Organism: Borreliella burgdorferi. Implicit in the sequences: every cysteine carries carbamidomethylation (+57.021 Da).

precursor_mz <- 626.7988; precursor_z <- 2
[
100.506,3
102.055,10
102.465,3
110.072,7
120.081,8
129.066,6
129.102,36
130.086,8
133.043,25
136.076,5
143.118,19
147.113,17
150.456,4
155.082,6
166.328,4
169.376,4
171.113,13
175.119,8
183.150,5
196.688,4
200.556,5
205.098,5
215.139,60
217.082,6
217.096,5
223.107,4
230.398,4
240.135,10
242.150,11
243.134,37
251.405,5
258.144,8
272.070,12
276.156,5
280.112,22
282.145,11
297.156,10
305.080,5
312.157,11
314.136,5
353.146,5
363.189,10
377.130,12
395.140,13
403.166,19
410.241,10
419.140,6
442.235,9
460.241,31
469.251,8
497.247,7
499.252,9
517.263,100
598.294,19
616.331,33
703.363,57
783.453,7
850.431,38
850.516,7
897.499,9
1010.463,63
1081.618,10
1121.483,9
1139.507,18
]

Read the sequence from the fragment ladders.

A neutral mass of 1251.583 Da follows from the precursor at m/z 626.7988 with charge 2+.

y-ion series, C-terminus onward, starting at 19.018 (water plus a proton):
y1 147.113: +128.095 = K
y2 276.156: +129.043 = E
y3 363.189: +87.033 = S
y4 460.241: +97.052 = P
y5 517.263: +57.022 = G
y6 616.331: +99.068 = V
y7 703.363: +87.032 = S
y8 850.431: +147.068 = F
y9 1010.463: +160.032 = C(+57.02)
y10 1139.507: +129.044 = E
Final y -> MH+: 113.08 = L/I

Starting from a proton (1.007), the b series reads from the N-terminus:
b2 243.134: +242.127 = a gap consistent with E + L/I, or K + N
b3 403.166: +160.032 = C(+57.02)

The peptide that matches is IECFSVGPSEK, with a calculated mass of 1251.581 Da. The mass differences alone cannot distinguish L from I.

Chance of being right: 0.99
Fragment annotation: imm. E 102.06 | imm. F 120.08 | y1-H2O 129.10 | y1-NH3 130.09 | imm. C(cam) 133.04 | y1 147.11 | int GP 155.08 | a2 215.14 | int SE 217.08 | b2 243.13 | y2-H2O 258.14 | y2 276.16 | int PSE 314.14 | y3 363.19 | int CFS-H2O 377.13 | int CFS 395.14 | b3 403.17 | y4-H2O 442.24 | y4 460.24 | y5-H2O 499.25 | y5 517.26 | y6 616.33 | y7 703.36 | y8 850.43 | y9 1010.46 | y10 1139.51